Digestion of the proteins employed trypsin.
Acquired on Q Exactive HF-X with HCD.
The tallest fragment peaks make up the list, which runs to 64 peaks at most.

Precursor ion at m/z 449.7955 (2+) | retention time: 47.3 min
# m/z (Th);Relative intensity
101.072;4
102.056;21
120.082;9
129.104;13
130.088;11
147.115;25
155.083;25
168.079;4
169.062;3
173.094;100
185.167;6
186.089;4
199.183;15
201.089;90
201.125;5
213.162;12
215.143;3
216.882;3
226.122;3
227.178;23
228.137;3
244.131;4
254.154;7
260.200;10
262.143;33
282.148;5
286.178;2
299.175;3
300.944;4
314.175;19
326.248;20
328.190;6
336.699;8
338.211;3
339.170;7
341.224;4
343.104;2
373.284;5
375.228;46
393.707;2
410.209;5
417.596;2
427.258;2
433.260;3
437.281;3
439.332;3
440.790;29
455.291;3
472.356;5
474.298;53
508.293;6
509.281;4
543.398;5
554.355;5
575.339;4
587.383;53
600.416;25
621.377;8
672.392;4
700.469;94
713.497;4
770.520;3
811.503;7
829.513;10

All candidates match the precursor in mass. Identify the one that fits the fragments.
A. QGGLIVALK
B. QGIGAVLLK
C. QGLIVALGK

B

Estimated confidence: 99%
Annotated peaks: 101.072 a1, 129.104 y1-H2O, 130.088 y1-NH3, 147.115 y1, 168.079 b2-H2O, 169.062 b2-NH3, 186.089 b2, 260.200 y2, 282.148 b3-NH3, 299.175 b3, 339.170 b4-NH3, 373.284 y3, 410.209 b5-NH3, 440.790 precursor-H2O^2, 472.356 y4, 508.293 b6-H2O, 509.281 b6-NH3, 543.398 y5, 600.416 y6, 621.377 b7-H2O, 713.497 y7, 770.520 y8
Likely also present: AELLVLDK (2+, m/z 450.78): 201.089 b2, 262.143 y2, 314.175 b3, 375.228 y3, 427.258 b4, 474.298 y4, 587.383 y5, 700.469 y6, 829.513 y7